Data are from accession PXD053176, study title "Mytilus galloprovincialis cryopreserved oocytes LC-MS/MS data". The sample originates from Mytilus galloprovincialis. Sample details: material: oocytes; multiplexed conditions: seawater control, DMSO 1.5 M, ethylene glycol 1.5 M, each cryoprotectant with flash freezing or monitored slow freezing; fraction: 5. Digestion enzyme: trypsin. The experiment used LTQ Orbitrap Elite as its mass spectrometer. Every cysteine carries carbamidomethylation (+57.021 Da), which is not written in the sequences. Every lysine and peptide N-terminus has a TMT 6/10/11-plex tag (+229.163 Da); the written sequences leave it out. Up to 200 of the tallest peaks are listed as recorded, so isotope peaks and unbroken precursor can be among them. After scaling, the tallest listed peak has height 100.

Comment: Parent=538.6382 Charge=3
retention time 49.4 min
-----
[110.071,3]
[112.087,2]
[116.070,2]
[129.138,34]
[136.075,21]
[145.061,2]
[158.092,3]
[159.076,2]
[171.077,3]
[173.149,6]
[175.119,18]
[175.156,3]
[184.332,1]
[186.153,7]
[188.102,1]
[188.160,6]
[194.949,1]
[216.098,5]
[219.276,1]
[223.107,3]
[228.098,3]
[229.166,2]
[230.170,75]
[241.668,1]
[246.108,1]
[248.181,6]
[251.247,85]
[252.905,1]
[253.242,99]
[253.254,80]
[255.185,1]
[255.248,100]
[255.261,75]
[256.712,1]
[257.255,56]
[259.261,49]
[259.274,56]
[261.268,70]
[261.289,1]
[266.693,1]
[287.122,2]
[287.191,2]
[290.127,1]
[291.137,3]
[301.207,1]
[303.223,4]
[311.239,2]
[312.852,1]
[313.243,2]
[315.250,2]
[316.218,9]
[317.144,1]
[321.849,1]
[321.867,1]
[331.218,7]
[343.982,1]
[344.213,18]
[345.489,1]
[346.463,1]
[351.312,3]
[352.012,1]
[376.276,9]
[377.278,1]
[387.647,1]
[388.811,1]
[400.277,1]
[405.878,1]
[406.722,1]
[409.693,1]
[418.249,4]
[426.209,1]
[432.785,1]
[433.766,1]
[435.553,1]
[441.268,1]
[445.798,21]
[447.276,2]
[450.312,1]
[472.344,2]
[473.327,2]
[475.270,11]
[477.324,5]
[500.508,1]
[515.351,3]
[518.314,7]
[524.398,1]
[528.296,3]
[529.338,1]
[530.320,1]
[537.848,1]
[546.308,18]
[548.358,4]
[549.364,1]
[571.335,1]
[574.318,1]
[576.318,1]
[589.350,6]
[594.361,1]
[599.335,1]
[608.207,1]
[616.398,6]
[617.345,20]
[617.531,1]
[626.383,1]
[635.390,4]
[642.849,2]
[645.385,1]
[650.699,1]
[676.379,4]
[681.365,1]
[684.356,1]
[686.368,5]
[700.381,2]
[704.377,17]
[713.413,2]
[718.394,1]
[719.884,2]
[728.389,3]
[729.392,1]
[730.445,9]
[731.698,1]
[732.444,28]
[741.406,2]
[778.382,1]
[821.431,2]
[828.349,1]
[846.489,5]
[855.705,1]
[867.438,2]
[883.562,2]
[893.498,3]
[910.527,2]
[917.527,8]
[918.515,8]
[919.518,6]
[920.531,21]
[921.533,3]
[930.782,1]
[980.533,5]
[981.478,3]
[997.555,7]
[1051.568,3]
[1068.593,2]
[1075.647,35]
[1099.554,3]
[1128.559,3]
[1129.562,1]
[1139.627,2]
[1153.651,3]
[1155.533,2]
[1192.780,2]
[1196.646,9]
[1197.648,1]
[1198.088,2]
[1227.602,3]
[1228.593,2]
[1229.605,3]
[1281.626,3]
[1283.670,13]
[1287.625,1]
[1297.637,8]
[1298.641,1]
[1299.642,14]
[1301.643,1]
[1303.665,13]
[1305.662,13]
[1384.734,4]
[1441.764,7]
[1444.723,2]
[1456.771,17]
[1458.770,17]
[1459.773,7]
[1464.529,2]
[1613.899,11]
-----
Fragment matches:
m/z 175.119: y1 +R
m/z 266.693: y2++ +K
m/z 910.527: y5 +YNT
m/z 997.555: y6 +S
m/z 1068.593: y7 +A
m/z 1139.627: y8 +A
m/z 1196.646: y9 +G
m/z 1283.670: y10 +S
m/z 331.218: b1 +T
m/z 418.249: b2 +S
m/z 475.270: b3 +G
m/z 546.308: b4 +A
m/z 617.345: b5 +A
m/z 704.377: b6 +S
m/z 867.438: b7 +Y
m/z 981.478: b8 +N
m/z 158.092: y1-NH3
m/z 515.351: y2-NH3
m/z 616.398: y3-NH3
m/z 730.445: y4-NH3
m/z 893.498: y5-NH3
m/z 980.533: y6-NH3
m/z 1051.568: y7-NH3
m/z 528.296: b4-H2O
m/z 599.335: b5-H2O
m/z 686.368: b6-H2O
m/z 303.223: a1
m/z 447.276: a3
m/z 518.314: a4
m/z 589.350: a5
m/z 676.379: a6
m/z 1613.899: precursor
m/z 112.087: imm R-NH3
m/z 136.075: imm Y
m/z 230.170: intact tag
m/z 129.138: reporter
m/z 1197.648: y9 13C
Top hit: TSGAASYNTKR
Est. probability: 0.99
PTMs: only the fixed ones | Elemental formula: C63[13C]8H118N18[15N]2O22 | Calculated monoisotopic mass: 1612.8939 Da | Error: -0.7 ppm | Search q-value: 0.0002 | Source protein: VWFD domain-containing protein (MGAL_10B092382A, A0A8B6HNF8) | Location: 1058-1068 | Taxon: Mytilus galloprovincialis | Order not shown by the fragments: none